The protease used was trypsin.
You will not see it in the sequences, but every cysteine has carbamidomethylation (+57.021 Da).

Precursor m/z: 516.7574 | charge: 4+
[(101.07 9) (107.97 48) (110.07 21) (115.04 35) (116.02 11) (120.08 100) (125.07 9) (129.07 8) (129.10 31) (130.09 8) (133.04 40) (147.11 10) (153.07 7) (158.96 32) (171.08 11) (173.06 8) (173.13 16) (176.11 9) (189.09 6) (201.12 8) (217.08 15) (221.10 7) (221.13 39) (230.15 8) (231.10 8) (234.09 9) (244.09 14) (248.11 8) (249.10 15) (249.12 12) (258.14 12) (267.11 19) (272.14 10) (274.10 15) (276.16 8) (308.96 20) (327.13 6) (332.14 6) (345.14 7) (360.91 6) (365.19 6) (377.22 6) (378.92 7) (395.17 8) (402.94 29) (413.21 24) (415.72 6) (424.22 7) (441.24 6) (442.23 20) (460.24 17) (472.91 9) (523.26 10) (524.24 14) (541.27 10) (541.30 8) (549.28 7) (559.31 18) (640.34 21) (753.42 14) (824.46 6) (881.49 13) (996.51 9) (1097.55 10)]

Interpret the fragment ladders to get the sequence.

Charge 4+ and m/z 516.7574 put the neutral mass of the precursor at 2063.000 Da.

Start at 19.018 (water plus a proton) and follow the y series from the C-terminus:
y1 147.11: +128.09 = K
y2 276.16: +129.05 = possibly E
y3 413.21: +137.05 = H
y4 541.27: +128.06 = Q
y5 640.34: +99.07 = V
y6 753.42: +113.08 = L/I
y7 824.46: +71.04 = A
y8 881.49: +57.03 = G
y9 996.51: +115.02 = D
y10 1097.55: +101.04 = T
Gap between the last y ion and the whole peptide (MH+): 966.46 = residues left unassigned

With a proton (1.007) as the starting point, the b ladder from the N-terminus reads:
b2 230.15: +229.14 = a gap that could be K + T
b4 460.24: +230.09 = a gap that could be E + T, or M + V
b5 559.31: +99.07 = V

b 559.31 plus y 1097.55 differs from the neutral mass plus two protons by 408.16 = residues left unassigned

Partial sequence: [229.14 Da][230.09 Da]V[408.16 Da]TDGALVQH[129.05 Da]K. Leu and Ile weigh the same, so both are written L.

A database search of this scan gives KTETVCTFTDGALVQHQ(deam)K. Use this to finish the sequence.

The gap of 229.14 is KT, calculated 229.143.
The gap of 230.09 is ET, calculated 230.090.
The gap of 408.16 is C(cam)TF, calculated 408.147.
The gap of 129.05 is Q(deam), calculated 129.043.
Total: 2062.999 Da calculated, 2063.000 Da from the precursor.

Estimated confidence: 99%
Marked peaks: 101.07: imm(Q), 110.07: imm(H), 120.08: imm(F), 129.10: y1-H2O, 130.09: y1-NH3, 133.04: imm(C(cam)), 147.11: y1, 230.15: b2, 244.09: DGA internal, 258.14: y2-H2O, 274.10: TDG internal, 276.16: y2, 332.14: TET internal, 345.14: TDGA internal, 365.19: VQH internal, 377.22: y6^2+, 395.17: QHQ(deam) internal, 413.21: y3, 441.24: y8^2+, 442.23: b4-H2O, 460.24: b4, 523.26: y4-H2O, 524.24: y4-NH3, 541.27: y4, 541.30: b5-H2O, 549.28: y10^2+, 559.31: b5, 640.34: y5, 753.42: y6, 824.46: y7, 881.49: y8, 996.51: y9, 1097.55: y10